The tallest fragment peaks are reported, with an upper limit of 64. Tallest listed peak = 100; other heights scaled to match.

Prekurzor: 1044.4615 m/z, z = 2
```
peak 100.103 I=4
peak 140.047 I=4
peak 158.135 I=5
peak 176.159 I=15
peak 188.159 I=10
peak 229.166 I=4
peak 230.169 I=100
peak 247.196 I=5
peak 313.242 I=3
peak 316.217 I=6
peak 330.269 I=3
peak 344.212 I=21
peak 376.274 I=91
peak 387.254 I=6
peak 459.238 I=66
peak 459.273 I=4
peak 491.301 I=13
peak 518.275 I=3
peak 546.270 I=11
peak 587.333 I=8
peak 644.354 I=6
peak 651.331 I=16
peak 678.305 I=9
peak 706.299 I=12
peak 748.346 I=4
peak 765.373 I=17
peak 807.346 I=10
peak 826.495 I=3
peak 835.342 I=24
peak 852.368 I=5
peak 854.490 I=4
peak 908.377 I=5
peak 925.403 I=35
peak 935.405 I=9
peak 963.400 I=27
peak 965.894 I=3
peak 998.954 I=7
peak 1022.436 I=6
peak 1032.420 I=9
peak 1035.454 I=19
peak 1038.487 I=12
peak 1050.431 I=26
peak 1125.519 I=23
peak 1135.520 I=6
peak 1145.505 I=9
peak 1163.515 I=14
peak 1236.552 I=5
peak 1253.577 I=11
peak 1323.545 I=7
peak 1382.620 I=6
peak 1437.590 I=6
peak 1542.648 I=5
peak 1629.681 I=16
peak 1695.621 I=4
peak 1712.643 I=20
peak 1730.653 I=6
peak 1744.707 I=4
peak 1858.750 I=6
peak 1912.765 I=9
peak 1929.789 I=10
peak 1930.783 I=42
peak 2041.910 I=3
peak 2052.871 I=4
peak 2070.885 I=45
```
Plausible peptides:
- [+229.1629]-NDSC[+57.0215]EQSIC[+57.0215]NC[+57.0215]DK[+229.1629] 0.99
Chemical formula: C75[13C]8H136N22[15N]2O32S3; Theoretical neutral mass: 2086.9124 Da; Precursor mass error: -1.9 ppm; Intensity explained: 76%; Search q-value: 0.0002
Fragment assignments: 230.169: cleaved tag, 316.217: a1, 344.212: b1, 376.274: y1, 459.238: b2, 491.301: y2, 518.275: a3, 546.270: b3, 651.331: y3, 678.305: a4, 706.299: b4, 748.346: y4-NH3, 765.373: y4, 807.346: a5, 835.342: b5, 908.377: y5-NH3, 925.403: y5, 935.405: a6, 963.400: b6, 1022.436: a7, 1032.420: b7-H2O, 1035.454: precursor-H2O++, 1038.487: y6, 1050.431: b7, 1125.519: y7, 1135.520: a8, 1145.505: b8-H2O, 1163.515: b8, 1236.552: y8-NH3, 1253.577: y8, 1323.545: b9, 1382.620: y9, 1437.590: b10, 1542.648: y10, 1629.681: y11, 1695.621: b12-NH3, 1712.643: b12, 1744.707: y12

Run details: Species of origin: Nematostella vectensis. The sample: material: decellularized mesoglea (extracellular matrix). The digest was prepared with trypsin. The mass spectrometer was Q Exactive.